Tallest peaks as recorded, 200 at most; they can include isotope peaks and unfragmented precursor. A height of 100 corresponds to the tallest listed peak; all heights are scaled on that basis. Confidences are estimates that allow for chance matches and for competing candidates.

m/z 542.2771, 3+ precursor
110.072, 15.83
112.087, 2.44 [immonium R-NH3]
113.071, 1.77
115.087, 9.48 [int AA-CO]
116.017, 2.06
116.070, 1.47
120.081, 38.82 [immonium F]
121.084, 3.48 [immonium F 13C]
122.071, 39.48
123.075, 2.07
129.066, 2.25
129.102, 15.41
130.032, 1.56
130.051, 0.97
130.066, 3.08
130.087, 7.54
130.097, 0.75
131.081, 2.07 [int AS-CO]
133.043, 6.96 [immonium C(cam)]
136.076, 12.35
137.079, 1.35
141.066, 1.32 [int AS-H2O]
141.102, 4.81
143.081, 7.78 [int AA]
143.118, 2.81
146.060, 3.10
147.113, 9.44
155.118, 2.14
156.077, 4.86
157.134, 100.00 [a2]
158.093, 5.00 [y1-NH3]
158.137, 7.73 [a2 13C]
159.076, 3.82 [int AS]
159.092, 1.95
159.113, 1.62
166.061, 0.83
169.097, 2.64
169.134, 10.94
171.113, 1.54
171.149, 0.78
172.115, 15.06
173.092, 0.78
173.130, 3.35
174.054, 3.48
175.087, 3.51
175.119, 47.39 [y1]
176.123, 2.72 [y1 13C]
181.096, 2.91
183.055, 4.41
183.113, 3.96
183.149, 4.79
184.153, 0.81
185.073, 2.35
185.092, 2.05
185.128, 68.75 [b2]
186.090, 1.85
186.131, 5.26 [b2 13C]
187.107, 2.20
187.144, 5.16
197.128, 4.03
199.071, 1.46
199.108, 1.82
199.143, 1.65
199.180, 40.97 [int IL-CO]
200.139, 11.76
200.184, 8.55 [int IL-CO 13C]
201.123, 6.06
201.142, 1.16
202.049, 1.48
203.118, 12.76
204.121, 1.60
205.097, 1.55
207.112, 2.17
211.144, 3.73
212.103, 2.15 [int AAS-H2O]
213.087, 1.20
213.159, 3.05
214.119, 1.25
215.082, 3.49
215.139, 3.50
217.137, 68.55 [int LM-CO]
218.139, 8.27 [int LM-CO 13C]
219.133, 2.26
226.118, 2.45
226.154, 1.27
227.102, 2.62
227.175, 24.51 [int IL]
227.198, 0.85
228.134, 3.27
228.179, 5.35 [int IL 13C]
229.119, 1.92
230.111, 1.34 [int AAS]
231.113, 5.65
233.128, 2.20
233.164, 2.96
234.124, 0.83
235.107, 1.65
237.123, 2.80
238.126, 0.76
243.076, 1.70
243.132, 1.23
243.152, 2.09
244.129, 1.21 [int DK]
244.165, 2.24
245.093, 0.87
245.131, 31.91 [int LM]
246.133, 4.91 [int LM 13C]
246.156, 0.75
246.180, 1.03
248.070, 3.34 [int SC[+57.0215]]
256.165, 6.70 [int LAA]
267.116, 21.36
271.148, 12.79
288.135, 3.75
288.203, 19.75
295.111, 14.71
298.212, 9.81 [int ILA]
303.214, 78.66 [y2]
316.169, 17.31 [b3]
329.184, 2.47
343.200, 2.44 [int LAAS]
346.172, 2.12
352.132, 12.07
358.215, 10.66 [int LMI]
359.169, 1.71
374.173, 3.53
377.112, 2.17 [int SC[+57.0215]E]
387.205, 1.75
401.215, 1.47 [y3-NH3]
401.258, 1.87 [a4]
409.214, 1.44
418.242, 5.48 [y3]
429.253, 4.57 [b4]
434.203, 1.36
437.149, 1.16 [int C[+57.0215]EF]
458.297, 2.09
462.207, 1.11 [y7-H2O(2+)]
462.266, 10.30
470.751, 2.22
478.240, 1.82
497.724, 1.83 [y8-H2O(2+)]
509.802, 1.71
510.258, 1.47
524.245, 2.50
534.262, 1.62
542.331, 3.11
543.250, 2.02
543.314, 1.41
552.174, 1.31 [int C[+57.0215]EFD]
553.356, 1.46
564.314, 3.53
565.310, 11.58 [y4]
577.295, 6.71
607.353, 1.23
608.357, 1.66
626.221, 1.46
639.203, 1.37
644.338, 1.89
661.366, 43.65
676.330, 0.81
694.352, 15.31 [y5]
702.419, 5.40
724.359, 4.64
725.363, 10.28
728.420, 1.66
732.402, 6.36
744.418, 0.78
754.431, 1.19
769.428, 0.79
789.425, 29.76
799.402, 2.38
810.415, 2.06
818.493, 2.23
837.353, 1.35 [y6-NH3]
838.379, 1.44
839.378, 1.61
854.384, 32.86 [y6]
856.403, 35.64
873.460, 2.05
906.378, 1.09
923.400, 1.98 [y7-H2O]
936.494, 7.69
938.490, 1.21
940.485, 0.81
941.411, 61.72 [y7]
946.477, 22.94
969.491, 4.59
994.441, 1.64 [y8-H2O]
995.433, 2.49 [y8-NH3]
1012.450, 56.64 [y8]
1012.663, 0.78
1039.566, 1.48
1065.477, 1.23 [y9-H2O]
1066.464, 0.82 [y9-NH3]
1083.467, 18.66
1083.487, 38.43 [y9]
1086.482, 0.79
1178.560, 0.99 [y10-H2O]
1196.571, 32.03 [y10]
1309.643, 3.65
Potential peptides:
  ALMILAASC[+57.0215]EFDKR: 60%
  AIMILAASC[+57.0215]EFDKR: 40%

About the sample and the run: The study covers Spodoptera frugiperda and Trichoplusia ni. The sample: strain: Sf21; material: cells; extract: tryptic peptides, high pH reversed-phase prefractionated; method: MaxQuant Andromeda peak list, HCD FTMS. The proteins had been digested by trypsin. The peak lists were processed by MaxQuant, which moves fragments of known charge to their 1+ m/z.